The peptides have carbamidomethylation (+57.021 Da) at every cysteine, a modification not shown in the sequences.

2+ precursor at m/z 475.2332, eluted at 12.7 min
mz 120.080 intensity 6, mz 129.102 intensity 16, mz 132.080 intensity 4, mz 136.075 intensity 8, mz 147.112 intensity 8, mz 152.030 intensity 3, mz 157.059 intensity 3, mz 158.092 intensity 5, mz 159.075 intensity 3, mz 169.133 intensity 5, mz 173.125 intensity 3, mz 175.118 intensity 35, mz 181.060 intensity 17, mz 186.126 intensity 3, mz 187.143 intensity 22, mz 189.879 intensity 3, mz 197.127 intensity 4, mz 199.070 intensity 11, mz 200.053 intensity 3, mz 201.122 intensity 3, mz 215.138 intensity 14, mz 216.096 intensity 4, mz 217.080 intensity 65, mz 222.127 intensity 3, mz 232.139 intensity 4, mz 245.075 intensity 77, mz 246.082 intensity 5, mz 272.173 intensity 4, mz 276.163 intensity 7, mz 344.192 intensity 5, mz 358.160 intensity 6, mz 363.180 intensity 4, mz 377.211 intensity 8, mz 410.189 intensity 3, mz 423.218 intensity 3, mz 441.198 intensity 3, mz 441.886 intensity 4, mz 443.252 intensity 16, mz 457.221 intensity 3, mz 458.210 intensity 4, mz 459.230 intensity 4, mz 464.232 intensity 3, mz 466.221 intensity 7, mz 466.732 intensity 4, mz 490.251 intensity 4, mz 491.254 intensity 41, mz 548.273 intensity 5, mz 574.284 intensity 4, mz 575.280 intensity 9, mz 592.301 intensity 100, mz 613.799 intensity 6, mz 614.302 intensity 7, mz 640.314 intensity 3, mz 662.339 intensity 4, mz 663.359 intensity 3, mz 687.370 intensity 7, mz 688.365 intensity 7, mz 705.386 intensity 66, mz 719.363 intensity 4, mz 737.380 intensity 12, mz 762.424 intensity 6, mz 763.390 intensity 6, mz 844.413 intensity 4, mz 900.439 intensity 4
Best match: DELTNTTR
Reliability: firm, 99%
Alternative assignments: nothing close
Elemental formula: C37H64N12O17
Share of listed intensity explained: 68%
Bond coverage: 6 of 7
Protein's organism: Caenorhabditis elegans
Residues the ladder does not order: D1-E2
Marked peaks:
175.118 y1
276.163 y2
377.211 y3
491.254 y4
592.301 y5
705.386 y6
245.075 b2
358.160 b3
158.092 y1-NH3
574.284 y5-H2O
575.280 y5-NH3
687.370 y6-H2O
688.365 y6-NH3
344.192 y6-H2O 2+
441.198 b4-H2O
217.080 a2
466.221 p-H2O 2+
187.143 internal LT-CO
197.127 internal LT-H2O
215.138 internal LT
216.096 internal TN

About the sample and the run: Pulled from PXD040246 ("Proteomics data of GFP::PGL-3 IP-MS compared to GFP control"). Sample source (organism): Caenorhabditis elegans. Recorded for this sample: material: embryos; treatment: heat stress (26 °C); extract: GFP-Trap immunoprecipitation. The peptides come from proteins digested with trypsin. Spectra were acquired by HCD fragmentation; the instrument was Orbitrap Exploris 480.